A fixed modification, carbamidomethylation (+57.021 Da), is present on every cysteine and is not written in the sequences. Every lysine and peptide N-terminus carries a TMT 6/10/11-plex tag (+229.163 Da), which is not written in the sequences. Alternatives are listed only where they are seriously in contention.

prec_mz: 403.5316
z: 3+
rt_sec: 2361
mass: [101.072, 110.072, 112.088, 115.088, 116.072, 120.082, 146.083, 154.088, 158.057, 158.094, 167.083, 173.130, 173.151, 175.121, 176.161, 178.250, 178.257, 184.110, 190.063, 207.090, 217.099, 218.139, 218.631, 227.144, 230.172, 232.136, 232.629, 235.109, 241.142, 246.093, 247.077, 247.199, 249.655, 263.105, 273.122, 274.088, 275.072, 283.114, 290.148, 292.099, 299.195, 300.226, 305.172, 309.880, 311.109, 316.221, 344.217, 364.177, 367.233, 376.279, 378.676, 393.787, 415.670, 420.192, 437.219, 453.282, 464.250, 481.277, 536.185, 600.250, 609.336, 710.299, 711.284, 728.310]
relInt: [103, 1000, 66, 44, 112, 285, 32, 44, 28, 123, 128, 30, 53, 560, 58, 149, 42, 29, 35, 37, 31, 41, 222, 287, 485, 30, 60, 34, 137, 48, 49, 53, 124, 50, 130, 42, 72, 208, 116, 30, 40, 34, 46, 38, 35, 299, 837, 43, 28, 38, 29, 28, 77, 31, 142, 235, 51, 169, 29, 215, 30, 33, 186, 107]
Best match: NHQDYM(+15.99)R, good
Calculated mass: 1207.5607 Da | Precursor mass error: +10.1 ppm | Intensity explained: 63% | Bonds covered: 4 of 6 | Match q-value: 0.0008 | From protein: tRNA-specific adenosine deaminase (tadA, B8FXX4) | Protein positions: 2-8 | Species: Desulfitobacterium hafniense | Precursor neutral mass: 1207.573 Da
Fragment annotation:
- 110.07: immonium H
- 344.22: b1
- 175.12: y1
- 230.17: whole tag
- 316.22: a1
- 453.28: a2
- 600.25: y4
- 283.11: YM(+15.99)-CO internal
- 711.28: y5-NH3
- 481.28: b2
- 241.14: b2^2
- 158.09: y1-NH3
- 728.31: y5
- 101.07: immonium Q
- 112.09: immonium R-NH3
- 232.63: b2-NH3^2
- 464.25: b2-NH3
- 305.17: b3^2
- 311.11: YM(+15.99) internal
- 710.30: y5-H2O
- 232.14: b2-H2O^2
- 609.34: b3

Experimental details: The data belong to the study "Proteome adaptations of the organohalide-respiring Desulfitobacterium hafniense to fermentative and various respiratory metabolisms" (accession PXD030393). Taxonomy: Desulfitobacterium hafniense DCB-2. Sample conditions: strain: DCB-2; material: cells; extract: OFF-Gel peptide fraction; fraction: 09. enzyme=trypsin. Instrument = Orbitrap Fusion Lumos; fragmentation = HCD.